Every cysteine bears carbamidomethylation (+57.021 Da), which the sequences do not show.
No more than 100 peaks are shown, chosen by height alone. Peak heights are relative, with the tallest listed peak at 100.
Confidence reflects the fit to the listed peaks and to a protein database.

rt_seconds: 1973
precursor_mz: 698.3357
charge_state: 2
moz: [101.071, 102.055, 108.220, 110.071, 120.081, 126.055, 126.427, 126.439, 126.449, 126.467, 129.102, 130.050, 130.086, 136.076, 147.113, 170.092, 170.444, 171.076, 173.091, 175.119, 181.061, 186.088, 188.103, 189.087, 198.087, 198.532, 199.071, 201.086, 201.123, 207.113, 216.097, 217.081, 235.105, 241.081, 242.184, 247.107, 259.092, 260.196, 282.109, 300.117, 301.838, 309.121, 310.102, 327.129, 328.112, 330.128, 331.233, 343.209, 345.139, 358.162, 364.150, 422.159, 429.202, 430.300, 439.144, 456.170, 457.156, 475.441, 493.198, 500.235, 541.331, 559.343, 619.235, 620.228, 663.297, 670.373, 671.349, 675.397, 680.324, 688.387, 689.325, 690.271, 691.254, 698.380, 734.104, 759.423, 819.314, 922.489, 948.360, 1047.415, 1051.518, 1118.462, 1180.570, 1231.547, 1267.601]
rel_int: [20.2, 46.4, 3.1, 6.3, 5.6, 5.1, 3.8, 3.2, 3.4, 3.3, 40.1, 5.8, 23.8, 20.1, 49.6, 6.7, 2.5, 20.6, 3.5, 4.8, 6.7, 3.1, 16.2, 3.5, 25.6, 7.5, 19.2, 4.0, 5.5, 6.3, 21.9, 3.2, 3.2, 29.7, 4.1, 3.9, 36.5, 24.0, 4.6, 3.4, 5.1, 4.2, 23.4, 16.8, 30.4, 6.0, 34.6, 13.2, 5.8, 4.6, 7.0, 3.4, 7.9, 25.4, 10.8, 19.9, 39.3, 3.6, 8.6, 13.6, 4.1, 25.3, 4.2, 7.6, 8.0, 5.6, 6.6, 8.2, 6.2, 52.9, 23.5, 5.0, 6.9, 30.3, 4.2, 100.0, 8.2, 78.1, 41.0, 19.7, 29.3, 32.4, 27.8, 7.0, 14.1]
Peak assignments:
101.07,a1
102.06,Imm-E
129.10,y1-H2O
130.09,y1-NH3
136.08,Imm-Y
147.11,y1
173.09,int AE-CO
188.10,a2
189.09,int SE-CO
198.09,b2-H2O
199.07,b2-NH3
201.09,int AE
207.11,int YA-CO
216.10,b2
217.08,int SE
235.11,int YA
241.08,int EE-H2O
242.18,y2-H2O
259.09,int EE
260.20,y2
327.13,b3-H2O
328.11,b3-NH3
330.13,int AEE
331.23,y3
345.14,b3
358.16,int EEV
364.15,int EYA
430.30,y4
456.17,b4-H2O
457.16,b4-NH3
541.33,y5-H2O
559.34,y5
619.24,b5-H2O
670.37,y6-H2O
688.39,y6
689.33,prec-H2O^2
690.27,b6-H2O
691.25,b6-NH3
759.42,y7
819.31,b7-H2O
922.49,y8
948.36,b8-H2O
1047.42,b9-H2O
1051.52,y9
1118.46,b10-H2O
1180.57,y10
1231.55,b11-H2O
1267.60,y11
Suggested sequence: QSEEYAEEVAIK
ID confidence: secure
Competing matches: n/a
Modifications: none; Molecular formula: C60H94N14O24; Monoisotopic mass: 1394.6565 Da; Share of listed intensity explained: 80%; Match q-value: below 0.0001; Source protein: Protein kinase domain-containing protein (SMACR_07641, A0A8S8ZV94); Organism: Sordaria macrospora; Measured neutral mass: 1394.657 Da; Order not shown by the fragments: none

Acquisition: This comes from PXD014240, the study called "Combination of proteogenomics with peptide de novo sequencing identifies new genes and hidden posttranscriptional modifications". Origin (species): Sordaria macrospora. The sample: strain: R19027 (wild type); genotype: wild type; genome: PRJNA391581; material: mycelium; time: 7 days; medium: BMM liquid medium; method: trypsin digestion, pH 8. For digestion, trypsin was used.